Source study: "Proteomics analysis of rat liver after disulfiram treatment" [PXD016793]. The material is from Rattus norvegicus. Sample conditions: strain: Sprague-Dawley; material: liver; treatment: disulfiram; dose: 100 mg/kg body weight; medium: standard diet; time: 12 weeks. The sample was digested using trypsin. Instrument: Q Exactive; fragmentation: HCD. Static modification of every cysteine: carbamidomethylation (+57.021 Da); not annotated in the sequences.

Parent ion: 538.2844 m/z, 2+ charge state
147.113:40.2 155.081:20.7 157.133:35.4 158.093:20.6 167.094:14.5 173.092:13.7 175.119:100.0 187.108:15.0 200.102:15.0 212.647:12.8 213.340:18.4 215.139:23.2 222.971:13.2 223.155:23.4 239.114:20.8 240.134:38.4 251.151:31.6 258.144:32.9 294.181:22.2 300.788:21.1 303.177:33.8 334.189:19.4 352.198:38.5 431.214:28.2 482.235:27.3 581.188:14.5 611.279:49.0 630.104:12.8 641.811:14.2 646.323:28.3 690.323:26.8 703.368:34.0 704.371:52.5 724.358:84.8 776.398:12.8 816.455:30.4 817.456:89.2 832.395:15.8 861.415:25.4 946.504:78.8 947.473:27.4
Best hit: ITHLEGSYR
Confidence in the match: 0.90
Mods: none
Formula: C47H74N14O15
Precursor error: +7.8 ppm
Share of listed intensity explained: 33%
Bond coverage: 5 of 8
From protein: Cingulin-like 1 (Cgnl1, A0ABK0LKA5)
Organism: Rattus norvegicus
Neutral mass: 1074.554 Da
Annotation: {"158.093": "y1-NH3", "175.119": "y1", "215.139": "b2", "334.189": "b3-H2O", "352.198": "b3", "431.214": "y7 2+", "482.235": "y4", "611.279": "y5", "724.358": "y6", "861.415": "y7"}